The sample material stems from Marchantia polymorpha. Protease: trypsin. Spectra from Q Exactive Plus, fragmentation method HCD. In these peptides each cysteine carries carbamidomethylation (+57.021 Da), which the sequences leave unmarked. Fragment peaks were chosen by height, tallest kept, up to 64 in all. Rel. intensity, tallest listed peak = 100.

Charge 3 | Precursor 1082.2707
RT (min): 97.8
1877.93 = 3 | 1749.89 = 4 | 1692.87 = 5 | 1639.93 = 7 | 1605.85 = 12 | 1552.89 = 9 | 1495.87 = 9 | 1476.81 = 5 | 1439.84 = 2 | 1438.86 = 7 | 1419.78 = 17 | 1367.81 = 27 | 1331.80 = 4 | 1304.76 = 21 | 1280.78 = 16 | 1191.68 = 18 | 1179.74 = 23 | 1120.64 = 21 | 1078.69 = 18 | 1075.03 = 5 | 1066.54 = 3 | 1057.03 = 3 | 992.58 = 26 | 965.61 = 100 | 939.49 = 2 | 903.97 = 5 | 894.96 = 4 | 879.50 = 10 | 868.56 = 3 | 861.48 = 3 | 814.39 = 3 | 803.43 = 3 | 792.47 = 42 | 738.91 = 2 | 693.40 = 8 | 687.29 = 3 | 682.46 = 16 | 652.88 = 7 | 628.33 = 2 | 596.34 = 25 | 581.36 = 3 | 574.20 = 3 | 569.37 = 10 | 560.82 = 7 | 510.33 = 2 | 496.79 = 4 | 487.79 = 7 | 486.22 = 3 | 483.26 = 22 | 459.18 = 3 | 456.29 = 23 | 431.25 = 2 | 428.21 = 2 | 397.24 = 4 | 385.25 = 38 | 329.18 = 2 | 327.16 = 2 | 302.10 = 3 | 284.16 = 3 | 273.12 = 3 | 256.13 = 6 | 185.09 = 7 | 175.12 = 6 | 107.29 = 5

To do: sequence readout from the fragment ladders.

Taking the precursor at m/z 1082.2707 with its charge of 3+, we get a neutral mass of 3243.790 Da.

Reading the y ions from the C-terminus, with water plus a proton (19.018) as the start:
y1 175.12: +156.10 = R
y3 385.25: +210.13 = a gap consistent with L/I + P
y4 456.29: +71.04 = A
y5 569.37: +113.08 = L/I
y6 682.46: +113.09 = L/I
y8 868.56: +186.10 = a gap consistent with S + V
y9 965.61: +97.05 = P
y10 1078.69: +113.08 = L/I
y11 1179.74: +101.05 = T
y12 1280.78: +101.04 = T
y13 1367.81: +87.03 = S
y14 1438.86: +71.05 = A
y15 1495.87: +57.01 = G
y16 1552.89: +57.02 = G
y17 1639.93: +87.04 = S
What is left from the last y ion to MH+: 1604.87 = a gap that this step does not resolve

b series, read from the N-terminus, beginning at a proton (1.007):
b2 185.09: +184.08 = a gap consistent with P + S
b3 256.13: +71.04 = A
b4 327.16: +71.03 = A
b5 483.26: +156.10 = R
b7 693.40: +210.14 = a gap consistent with L/I + P
b8 792.47: +99.07 = V
b9 879.50: +87.03 = S
b10 992.58: +113.08 = L/I
b11 1120.64: +128.06 = Q
b12 1191.68: +71.04 = A
b13 1304.76: +113.08 = L/I
b14 1419.78: +115.02 = D
b15 1476.81: +57.03 = G
b16 1605.85: +129.04 = E
b17 1692.87: +87.02 = S
b18 1749.89: +57.02 = G

That gives <gap 184.08>AAR<gap 210.14>VSLQALDGESGGASTTLP<gap 186.10>LLA<gap 210.13>R; these steps do not settle the rest. I and L are not distinguished.

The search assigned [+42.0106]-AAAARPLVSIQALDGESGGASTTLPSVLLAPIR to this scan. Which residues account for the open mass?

Gap 184.08 -> [+42.0106]-AA (184.085)
Gap 210.14 -> PL (210.137)
Gap 186.10 -> SV (186.100)
Gap 210.13 -> PI (210.137)
Whole peptide: calculated 3243.783 Da, measured 3243.790.

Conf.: almost certain, 99%
Fragment ions:
ion	m/z
y1	175.12
b2	185.09
b3	256.13
SGGA internal	273.12
PSV internal	284.16
DGE internal	302.10
b4	327.16
SIQ internal	329.18
y3	385.25
PLVS internal	397.24
QALD internal	428.21
b9-H2O^2	431.25
y4	456.29
b5	483.26
b10-H2O^2	487.79
b10^2	496.79
PLVSI internal	510.33
b11^2	560.82
y5	569.37
y11-H2O^2	581.36
b12^2	596.34
b13^2	652.88
y6	682.46
b7	693.40
b15^2	738.91
b8	792.47
b16^2	803.43
b9-H2O	861.48
y8	868.56
b9	879.50
b19-H2O^2	894.96
b19^2	903.97
b20^2	939.49
y9	965.61
b10	992.58
b23-H2O^2	1075.03
y10	1078.69
b11	1120.64
y11	1179.74
b12	1191.68
y12	1280.78
b13	1304.76
y13	1367.81
b14	1419.78
y14	1438.86
b15	1476.81
y15	1495.87
y16	1552.89
b16	1605.85
y17	1639.93
b17	1692.87
b18	1749.89